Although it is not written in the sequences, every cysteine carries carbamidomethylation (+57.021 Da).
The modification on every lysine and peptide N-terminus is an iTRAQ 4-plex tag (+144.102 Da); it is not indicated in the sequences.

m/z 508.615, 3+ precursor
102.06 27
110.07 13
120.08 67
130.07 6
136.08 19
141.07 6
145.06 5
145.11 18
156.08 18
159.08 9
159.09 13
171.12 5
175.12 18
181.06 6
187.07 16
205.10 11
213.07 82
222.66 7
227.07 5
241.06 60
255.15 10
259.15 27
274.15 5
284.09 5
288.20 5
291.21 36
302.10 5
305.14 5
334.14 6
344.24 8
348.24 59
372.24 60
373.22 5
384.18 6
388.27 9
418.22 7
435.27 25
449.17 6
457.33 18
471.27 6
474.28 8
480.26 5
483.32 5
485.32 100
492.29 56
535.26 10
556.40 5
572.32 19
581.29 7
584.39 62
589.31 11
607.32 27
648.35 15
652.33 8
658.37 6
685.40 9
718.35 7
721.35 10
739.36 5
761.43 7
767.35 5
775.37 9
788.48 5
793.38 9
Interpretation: NILVFGEDGSGK
Confidence in the match: very high
Mods: only the fixed ones
Bonds covered: 11 of 11
Ions assigned: immonium E at 102.06 | immonium F at 120.08 | int GS at 145.06 | cleaved tag at 145.11 | int GE-CO at 159.08 | int GE at 187.07 | int FG at 205.10 | b1 at 259.15 | int GED-H2O at 284.09 | y1 at 291.21 | int GED at 302.10 | int FGE at 334.14 | a2 at 344.24 | y2 at 348.24 | b2 at 372.24 | y3 at 435.27 | int FGED at 449.17 | a3 at 457.33 | y4-H2O at 474.28 | b3 at 485.32 | y4 at 492.29 | a4 at 556.40 | b4 at 584.39 | y5-H2O at 589.31 | y5 at 607.32 | y6-H2O at 718.35 | y7-H2O at 775.37 | b6 at 788.48 | y7 at 793.38

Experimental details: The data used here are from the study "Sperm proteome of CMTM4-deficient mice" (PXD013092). Derived from Mus musculus. Conditions of this sample: material: sperm; itraq mix: Cmtm4 knockout and wild type. Digestion protease: trypsin. MS used: Q Exactive.